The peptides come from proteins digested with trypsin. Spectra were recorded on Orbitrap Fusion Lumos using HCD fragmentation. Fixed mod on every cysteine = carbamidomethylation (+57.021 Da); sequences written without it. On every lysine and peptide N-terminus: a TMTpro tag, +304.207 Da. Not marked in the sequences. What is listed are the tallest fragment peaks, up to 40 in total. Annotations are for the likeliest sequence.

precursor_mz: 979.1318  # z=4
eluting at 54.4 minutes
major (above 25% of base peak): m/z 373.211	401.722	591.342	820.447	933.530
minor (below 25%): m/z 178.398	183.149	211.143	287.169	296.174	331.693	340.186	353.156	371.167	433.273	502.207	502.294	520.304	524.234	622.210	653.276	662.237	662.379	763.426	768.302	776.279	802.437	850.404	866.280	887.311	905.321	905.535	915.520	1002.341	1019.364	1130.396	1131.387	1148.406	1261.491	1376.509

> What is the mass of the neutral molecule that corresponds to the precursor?
The calculation (m/z − 1.00728) × 4 returns 3912.498 Da.

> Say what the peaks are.
371.167 y3 +HTN
502.207 y4 +M
662.237 y5 +C
776.279 y6 +N
905.321 y7 +E
1019.364 y8 +N
1148.406 y9 +E
1261.491 y10 +I
1376.509 y11 +D
433.273 b2 +GA
520.304 b3 +S
591.342 b4 +A
662.379 b5 +A
763.426 b6 +T
820.447 b7 +G
933.530 b8 +I
353.156 y3-18
887.311 y7-18
1002.341 y8-17
1130.396 y9-18
1131.387 y9-17
502.294 b3-18
802.437 b7-18
915.520 b8-18
905.535 a8
183.149 internal IP-28
211.143 internal IP
340.186 internal PLE
622.210 internal PLES(+79.97)D

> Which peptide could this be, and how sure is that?
GASAATGIPLES(+79.97)DEDS(+79.97)NDNDNDIENENCMHTN
Certainty: 99%